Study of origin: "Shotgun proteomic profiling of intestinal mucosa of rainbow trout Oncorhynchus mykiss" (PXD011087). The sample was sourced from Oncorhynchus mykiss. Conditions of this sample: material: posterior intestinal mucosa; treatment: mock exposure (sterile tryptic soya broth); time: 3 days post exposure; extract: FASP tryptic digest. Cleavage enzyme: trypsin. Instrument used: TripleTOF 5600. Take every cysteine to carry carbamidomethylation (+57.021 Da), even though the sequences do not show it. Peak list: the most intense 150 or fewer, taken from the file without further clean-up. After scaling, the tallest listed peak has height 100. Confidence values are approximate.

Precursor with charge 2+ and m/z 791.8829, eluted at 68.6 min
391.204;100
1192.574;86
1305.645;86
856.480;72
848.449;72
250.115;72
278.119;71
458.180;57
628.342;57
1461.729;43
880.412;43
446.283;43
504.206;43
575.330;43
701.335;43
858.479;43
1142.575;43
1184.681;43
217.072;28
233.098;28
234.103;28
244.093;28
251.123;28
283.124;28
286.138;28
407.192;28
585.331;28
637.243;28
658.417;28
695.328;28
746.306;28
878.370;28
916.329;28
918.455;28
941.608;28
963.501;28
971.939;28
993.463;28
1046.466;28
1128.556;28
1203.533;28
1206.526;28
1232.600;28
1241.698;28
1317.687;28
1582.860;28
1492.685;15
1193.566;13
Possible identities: {"NYLENTCIEWLK": 0.90}
PTMs: only the fixed ones; Mass error: +1.0 ppm; Share of listed intensity explained: 27%; Observed mass: 1581.751 Da
Peak annotations: 391.204 [b3]; 1192.574 [y9]; 1305.645 [y10]; 848.449 [y6]; 278.119 [b2]; 446.283 [y3]; 575.330 [y4]